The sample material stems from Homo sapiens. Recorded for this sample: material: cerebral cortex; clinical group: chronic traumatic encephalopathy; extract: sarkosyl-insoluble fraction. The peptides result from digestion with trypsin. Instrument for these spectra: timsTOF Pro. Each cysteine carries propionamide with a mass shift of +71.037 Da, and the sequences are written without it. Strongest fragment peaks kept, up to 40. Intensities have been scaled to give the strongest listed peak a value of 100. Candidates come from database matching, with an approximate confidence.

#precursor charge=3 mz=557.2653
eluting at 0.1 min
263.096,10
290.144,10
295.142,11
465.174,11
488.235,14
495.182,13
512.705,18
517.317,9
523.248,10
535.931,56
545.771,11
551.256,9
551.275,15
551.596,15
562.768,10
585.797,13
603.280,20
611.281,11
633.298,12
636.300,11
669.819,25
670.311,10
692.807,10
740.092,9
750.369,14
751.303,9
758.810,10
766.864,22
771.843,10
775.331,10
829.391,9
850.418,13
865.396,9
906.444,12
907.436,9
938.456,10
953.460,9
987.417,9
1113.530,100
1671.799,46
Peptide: HLQTM(+15.99)HGTTTHFDK
Posterior probability: 60%
Competing matches: something else 40%
Peak annotations:
263.096,10 ?
290.144,10 ?
295.142,11 ?
465.174,11 ?
488.235,14 ?
495.182,13 ?
512.705,18 ?
517.317,9 ?
523.248,10 ?
535.931,56 p-CH4SO^3+
545.771,11 ?
551.256,9 p-H2O^3+
551.275,15 ?
551.596,15 p-NH3^3+
562.768,10 b10^2+
585.797,13 ?
603.280,20 ?
611.281,11 ?
633.298,12 ?
636.300,11 ?
669.819,25 ?
670.311,10 ?
692.807,10 ?
740.092,9 ?
750.369,14 ?
751.303,9 ?
758.810,10 ?
766.864,22 y13^2+
771.843,10 ?
775.331,10 ?
829.391,9 ?
850.418,13 ?
865.396,9 ?
906.444,12 y8
907.436,9 ?
938.456,10 ?
953.460,9 ?
987.417,9 ?
1113.530,100 ?
1671.799,46 ?